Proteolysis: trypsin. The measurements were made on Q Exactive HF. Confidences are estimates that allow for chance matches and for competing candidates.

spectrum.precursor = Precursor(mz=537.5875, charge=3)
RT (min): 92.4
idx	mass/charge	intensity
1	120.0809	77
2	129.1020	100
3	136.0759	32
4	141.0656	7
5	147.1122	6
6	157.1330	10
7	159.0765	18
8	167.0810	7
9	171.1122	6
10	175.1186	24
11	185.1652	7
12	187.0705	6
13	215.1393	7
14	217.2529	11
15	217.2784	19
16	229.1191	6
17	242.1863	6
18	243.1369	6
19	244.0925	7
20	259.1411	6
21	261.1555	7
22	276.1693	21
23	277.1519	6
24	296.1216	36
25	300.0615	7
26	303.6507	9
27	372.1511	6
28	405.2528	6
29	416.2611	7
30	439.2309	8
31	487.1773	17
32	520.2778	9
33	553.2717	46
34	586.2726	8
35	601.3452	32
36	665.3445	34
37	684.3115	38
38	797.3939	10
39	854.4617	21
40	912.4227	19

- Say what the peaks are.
  136.0759 = Y immonium; 175.1186 = y1; 244.0925 = b2; 259.1411 = y2-NH3; 276.1693 = y2; 372.1511 = b3; 439.2309 = y3; 487.1773 = b4; 553.2717 = y4; 684.3115 = y5; 797.3939 = y6; 912.4227 = y7

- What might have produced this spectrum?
  NEQDVLDLMNYTR, very high

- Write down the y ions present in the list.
  y1, y2, y3, y4, y5, y6 and y7.

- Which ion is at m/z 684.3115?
  Ion: y5. m/z: 684.3115. Corresponds to the last 5 residues (MNYTR), charge 1+.